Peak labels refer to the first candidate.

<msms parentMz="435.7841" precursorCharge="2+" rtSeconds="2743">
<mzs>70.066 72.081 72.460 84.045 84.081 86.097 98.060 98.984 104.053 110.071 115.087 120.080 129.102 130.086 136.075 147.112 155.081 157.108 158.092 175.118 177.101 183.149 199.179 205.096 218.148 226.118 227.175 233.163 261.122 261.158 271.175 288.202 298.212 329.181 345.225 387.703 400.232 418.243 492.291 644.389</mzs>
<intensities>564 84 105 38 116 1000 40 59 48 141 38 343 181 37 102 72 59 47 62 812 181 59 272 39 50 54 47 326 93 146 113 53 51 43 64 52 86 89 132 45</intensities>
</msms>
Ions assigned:
147.112,y_1 +K
218.148,y_2 +A
644.389,y_6
227.175,b_2 +LI
298.212,b_3 +A
129.102,y_1-18
130.086,y_1-17
329.181,y_3-18
199.179,a_2
84.045,Imm-E-18
84.081,Imm-K-17
86.097,Imm-L/I
Top candidate: LIALIEAK (95%)
Error: -5.7 ppm
Bonds covered: 4 of 7
Protein: Uncharacterized protein (NITMOv2_3303, A0A0K2GFG6)
Location: 107-114
Organism: Nitrospira moscoviensis
Residues whose order the peaks leave open: L4-E6

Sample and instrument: Derived from Nitrospira moscoviensis. Recorded for this sample: run type: fraction series; strain: M-1; genome: NZ_CP011801.1; material: cells; medium: NOB mineral salts medium with nitrite; setting: membrane bioreactor, steady state; extract: soluble protein fraction, high pH reversed-phase fractionated; fraction: high pH fraction 6. The proteins had been digested by trypsin. Recorded on Q Exactive.